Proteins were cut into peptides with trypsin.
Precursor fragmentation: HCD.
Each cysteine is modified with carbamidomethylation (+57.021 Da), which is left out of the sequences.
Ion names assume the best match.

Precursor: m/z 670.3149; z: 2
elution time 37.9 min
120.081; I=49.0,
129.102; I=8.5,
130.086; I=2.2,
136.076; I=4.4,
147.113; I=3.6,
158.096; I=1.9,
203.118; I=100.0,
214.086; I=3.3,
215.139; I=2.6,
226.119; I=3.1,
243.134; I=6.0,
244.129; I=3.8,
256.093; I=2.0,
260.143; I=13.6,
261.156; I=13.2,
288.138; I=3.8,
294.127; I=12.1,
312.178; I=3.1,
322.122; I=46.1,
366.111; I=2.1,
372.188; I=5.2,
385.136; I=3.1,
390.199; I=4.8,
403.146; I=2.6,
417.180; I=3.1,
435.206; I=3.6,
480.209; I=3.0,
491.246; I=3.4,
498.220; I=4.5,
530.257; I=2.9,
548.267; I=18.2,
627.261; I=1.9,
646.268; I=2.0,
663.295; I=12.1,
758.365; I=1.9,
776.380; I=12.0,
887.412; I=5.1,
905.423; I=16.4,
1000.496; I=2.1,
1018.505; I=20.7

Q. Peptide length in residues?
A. It has 11 residues.

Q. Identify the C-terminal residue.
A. Residue: lysine (K).

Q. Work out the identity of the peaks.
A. immonium F 120.08; b2 322.12; y9 1018.51; y5 548.27; y8 905.42; y2 261.16; a2 294.13; y6 663.30; y7 776.38; y1-H2O 129.10; int(IE) 243.13; y3-H2O 372.19; y8-H2O 887.41; y3 390.20; y2-NH3 244.13; y1 147.11; b3 435.21; y4 491.25; y5-H2O 530.26; int(IE-CO) 215.14; int(DGTE) 403.15; y1-NH3 130.09; y9-H2O 1000.50; y6-NH3 646.27; y7-H2O 758.37

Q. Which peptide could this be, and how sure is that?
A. (carb)-FMIELDGTENK 99%

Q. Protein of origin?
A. Beta-enolase (ENO3, P13929), residues 93 to 103.